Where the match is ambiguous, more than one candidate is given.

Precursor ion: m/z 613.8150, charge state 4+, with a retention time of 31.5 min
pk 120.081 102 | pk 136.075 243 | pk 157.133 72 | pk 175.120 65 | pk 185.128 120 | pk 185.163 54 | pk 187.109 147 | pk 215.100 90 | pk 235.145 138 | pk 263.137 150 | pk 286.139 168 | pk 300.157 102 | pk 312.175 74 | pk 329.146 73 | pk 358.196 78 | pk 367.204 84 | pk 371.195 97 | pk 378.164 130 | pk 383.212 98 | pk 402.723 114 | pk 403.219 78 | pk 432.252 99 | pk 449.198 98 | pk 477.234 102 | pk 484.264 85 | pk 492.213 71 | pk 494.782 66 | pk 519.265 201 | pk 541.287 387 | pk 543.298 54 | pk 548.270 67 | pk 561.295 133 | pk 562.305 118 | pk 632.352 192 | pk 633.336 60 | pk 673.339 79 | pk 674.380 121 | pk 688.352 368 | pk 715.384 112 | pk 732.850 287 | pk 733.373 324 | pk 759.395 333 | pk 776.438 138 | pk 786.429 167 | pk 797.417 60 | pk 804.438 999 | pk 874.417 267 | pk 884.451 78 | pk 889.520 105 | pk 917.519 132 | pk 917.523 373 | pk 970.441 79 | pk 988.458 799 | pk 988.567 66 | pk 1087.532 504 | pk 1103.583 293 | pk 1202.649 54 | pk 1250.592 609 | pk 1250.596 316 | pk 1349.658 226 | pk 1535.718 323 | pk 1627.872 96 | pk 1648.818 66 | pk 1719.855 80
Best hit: FRSQLTALADVYVNDAFGTAHR
Confidence: 99%
Elemental formula: C109H166N32O33
Theoretical neutral mass: 2451.2295 Da
Error: +0.6 ppm
Bond coverage: 18 of 21
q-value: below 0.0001
Order not fixed by the main ion series: F1-Q4
Peak labels:
m/z 804.44: b7
m/z 988.46: y9
m/z 1250.59: y11
m/z 1087.53: y10
m/z 541.29: y5
m/z 688.35: y6
m/z 759.40: y7
m/z 1535.72: y14
m/z 1103.58: b10
m/z 732.85: y13^2+
m/z 874.42: y8
m/z 136.08: immonium Y
m/z 1349.66: y12
m/z 519.27: b4
m/z 632.35: b5
m/z 286.14: internal ADV
m/z 786.43: b7-H2O
m/z 263.14: internal VY
m/z 776.44: a7
m/z 235.15: internal VY-CO
m/z 917.52: b8
m/z 378.16: internal DVY
m/z 185.13: internal AL
m/z 402.72: b7^2+
m/z 715.38: b6-H2O
m/z 889.52: a8
m/z 120.08: immonium F
m/z 300.16: internal LAD
m/z 477.23: internal DVYV
m/z 383.21: y3
m/z 371.20: y7-H2O^2+
m/z 484.26: y4
m/z 367.20: b6^2+
m/z 1719.86: y16
m/z 970.44: y9-H2O
m/z 358.20: b6-H2O^2+
m/z 312.18: y2
m/z 329.15: internal VND
m/z 157.13: internal AL-CO
m/z 492.21: internal YVND
m/z 1648.82: y15
m/z 988.57: b9
m/z 494.78: b9^2+
m/z 175.12: y1
m/z 1202.65: b11
m/z 543.30: b10-H2O^2+

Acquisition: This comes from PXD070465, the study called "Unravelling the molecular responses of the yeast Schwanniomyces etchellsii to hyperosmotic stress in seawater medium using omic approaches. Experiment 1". Conditions of this sample: organism: Schwanniomyces etchellsii; strain: CECT 11406; material: yeast cells. For digestion, trypsin was used. MS instrument: TripleTOF 6600+.